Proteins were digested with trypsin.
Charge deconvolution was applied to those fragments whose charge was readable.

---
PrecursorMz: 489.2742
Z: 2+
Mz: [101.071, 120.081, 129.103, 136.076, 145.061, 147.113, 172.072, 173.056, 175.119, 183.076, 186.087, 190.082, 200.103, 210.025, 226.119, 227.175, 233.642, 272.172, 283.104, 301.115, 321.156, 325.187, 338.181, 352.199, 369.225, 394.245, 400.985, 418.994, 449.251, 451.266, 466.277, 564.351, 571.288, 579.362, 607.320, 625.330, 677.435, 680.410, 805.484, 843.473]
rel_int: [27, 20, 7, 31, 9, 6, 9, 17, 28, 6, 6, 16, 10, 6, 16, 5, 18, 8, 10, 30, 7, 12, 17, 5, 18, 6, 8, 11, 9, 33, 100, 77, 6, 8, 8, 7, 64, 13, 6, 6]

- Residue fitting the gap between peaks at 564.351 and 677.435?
  Between the peaks lies a gap of 113.084, matching leucine or isoleucine (L/I), for which the residue mass is 113.084.

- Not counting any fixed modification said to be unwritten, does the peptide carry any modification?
  The answer is no.

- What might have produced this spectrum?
  DGQILLYR (99%)

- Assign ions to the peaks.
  {"175.119": "y1", "338.181": "y2", "451.266": "y3", "564.351": "y4", "677.435": "y5", "173.056": "b2", "301.115": "b3", "321.156": "y2-NH3", "283.104": "b3-H2O", "145.061": "a2", "186.087": "internal GQ", "227.175": "internal IL", "101.071": "Q immonium", "136.076": "Y immonium"}

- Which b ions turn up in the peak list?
  b2 and b3.